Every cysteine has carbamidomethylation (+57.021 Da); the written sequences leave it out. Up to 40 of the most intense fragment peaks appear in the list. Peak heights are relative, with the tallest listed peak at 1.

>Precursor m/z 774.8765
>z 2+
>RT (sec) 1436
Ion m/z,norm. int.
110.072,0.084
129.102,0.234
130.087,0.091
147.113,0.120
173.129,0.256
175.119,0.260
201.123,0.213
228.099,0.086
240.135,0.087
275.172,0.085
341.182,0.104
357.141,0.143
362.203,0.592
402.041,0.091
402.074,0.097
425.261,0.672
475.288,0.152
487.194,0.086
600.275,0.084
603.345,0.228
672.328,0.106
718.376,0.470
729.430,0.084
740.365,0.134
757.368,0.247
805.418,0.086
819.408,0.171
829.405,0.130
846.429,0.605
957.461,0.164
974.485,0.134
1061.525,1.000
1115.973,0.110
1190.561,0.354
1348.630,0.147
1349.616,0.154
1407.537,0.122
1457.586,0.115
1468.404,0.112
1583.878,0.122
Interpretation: ISGTESQQDQISGAK
Confidence: firm, 99%
Alternative assignments: nothing close
Modified residues: none | Formula: C62H105N19O27 | Precursor error: -2.8 ppm | Share of listed intensity explained: 62% | Cleavages seen: 11 of 14 | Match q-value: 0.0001 | Protein's organism: Schistosoma mansoni | Neutral mass: 1547.738 Da | Order taken from the database: I1-S2, G3-T4, G13-A14
Peaks accounted for: 147.113 is y1; 275.172 is y3; 362.203 is y4; 475.288 is y5; 603.345 is y6; 718.376 is y7; 846.429 is y8; 974.485 is y9; 1061.525 is y10; 1190.561 is y11; 1348.630 is y13; 201.123 is b2; 129.102 is y1-H2O; 130.087 is y1-NH3; 829.405 is y8-NH3; 957.461 is y9-NH3; 240.135 is b3-H2O; 341.182 is b4-H2O; 173.129 is a2

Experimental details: The sample is from Schistosoma mansoni. Experimental condition: material: esophageal fragment; time: adult, 45 days after mouse infection. Proteolysis was carried out with trypsin.